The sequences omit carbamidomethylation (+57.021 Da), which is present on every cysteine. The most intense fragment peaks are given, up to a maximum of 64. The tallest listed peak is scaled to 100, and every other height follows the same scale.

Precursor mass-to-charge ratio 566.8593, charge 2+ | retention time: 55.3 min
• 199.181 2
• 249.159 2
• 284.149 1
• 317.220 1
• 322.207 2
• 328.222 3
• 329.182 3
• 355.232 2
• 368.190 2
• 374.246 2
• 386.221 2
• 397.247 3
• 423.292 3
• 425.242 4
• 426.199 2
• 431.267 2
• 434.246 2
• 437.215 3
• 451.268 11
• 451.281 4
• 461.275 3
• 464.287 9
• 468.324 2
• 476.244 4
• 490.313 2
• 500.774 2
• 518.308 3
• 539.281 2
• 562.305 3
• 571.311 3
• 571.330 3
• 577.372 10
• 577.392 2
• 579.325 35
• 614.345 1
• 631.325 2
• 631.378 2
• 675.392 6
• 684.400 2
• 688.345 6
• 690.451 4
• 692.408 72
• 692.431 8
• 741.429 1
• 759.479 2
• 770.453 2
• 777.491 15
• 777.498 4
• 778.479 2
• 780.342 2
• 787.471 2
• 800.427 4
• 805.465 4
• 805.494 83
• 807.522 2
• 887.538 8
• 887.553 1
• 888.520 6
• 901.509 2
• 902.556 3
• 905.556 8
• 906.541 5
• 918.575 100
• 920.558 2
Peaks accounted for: {"y3+": 451.268, "y4+": 579.325, "y5+": 692.408, "y6+": 805.494, "y7+": 918.575, "b3+": 328.222, "y4-NH3+": 562.305, "y7-NH3++": 451.281, "b4-H2O+": 423.292, "internal-LLQ": 355.232}
Suggested sequence: TIILLQYIR
Confidence: secure, 99%
Modified residues: none; Elemental formula: C54H93N13O13; Monoisotopic mass: 1131.7016 Da; Error: +2.2 ppm; Bonds covered: 5 of 8; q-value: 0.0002; Protein match: GDP-mannose pyrophosphatase (nudK, A0A3M7TK54); Position in protein: 180-188; Precursor neutral mass: 1131.704 Da

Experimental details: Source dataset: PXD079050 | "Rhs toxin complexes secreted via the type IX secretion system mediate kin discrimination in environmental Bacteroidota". The sample under study is from Chryseobacterium nematophagum. Experimental condition: material: culture supernatant (secreted proteins); time: overnight culture; extract: TCA precipitation. Digest: trypsin. Acquisition instrument: timsTOF HT.